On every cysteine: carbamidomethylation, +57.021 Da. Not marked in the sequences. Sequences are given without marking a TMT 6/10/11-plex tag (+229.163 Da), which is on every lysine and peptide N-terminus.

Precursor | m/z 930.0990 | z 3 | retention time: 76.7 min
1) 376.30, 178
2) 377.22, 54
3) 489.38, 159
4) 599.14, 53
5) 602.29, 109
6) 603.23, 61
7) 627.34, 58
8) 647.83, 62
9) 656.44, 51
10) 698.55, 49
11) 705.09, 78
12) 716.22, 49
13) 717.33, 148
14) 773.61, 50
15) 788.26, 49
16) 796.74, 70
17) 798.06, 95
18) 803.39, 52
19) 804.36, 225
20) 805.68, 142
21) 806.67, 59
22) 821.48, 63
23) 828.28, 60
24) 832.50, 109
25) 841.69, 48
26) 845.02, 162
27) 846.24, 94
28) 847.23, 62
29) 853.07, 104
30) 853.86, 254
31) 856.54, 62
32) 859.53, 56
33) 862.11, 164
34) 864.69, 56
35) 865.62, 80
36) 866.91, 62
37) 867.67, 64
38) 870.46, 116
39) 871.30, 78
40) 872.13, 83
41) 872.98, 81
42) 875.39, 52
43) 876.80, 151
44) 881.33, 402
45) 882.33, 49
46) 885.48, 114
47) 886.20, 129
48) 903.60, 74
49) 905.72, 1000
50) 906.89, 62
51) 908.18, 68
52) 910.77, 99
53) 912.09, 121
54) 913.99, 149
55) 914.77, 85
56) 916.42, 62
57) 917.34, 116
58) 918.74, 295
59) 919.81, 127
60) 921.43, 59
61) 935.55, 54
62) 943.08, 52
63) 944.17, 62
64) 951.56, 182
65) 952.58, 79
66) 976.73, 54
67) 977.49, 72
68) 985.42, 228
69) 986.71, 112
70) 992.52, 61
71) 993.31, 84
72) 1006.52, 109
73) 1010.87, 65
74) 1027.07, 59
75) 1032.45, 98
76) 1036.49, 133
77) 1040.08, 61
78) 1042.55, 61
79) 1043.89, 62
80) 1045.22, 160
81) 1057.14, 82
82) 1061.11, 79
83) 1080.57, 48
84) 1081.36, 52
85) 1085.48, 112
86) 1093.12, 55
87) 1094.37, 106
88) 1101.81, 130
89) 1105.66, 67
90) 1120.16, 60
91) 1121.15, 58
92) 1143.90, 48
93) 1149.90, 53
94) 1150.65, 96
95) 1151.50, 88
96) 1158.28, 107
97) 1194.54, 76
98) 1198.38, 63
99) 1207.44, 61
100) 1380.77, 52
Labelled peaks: y1 376.30, y2 489.38, y3 602.29, y4 717.33, y5 804.36, y6 951.56, y7 1080.57, y8 1194.54, y13(2+) 853.86, y17(2+) 1105.66, b4 716.22, b6 916.42, b12(2+) 798.06, b15(2+) 993.31, b16(2+) 1036.49, b17(2+) 1094.37, b18(2+) 1150.65, b7-H3PO4 985.42, b10-H3PO4(2+) 656.44, b14-H3PO4(2+) 870.46, b17-H3PO4(2+) 1045.22, b18-H3PO4(2+) 1101.81, b19-H3PO4(2+) 1158.28, y1 iso1 377.22, y6 iso1 952.58
Putative IDs:
1. YGEHEAS(ph)PDNGQNEFSDIIK, probability 99%
Precursor error: -1.5 ppm | Explained intensity: 29% | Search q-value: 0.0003 | Organism: Homo sapiens | Precursor neutral mass: 2787.275 Da | Stretches of unproven order: Y1-E3, E5-A6, P8-Q12

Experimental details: Source species: Homo sapiens. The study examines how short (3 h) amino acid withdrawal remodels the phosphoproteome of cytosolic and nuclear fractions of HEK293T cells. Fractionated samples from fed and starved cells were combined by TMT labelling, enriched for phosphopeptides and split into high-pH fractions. Experimental condition: strain: HEK293T; material: cells; extract: phosphopeptide enrichment (Fe-NTA); fraction: 4. Protease for the digest: trypsin. Precursors were fragmented using CID; instrument: Orbitrap Fusion Lumos. Fragment m/z values are accurate only to about 0.5.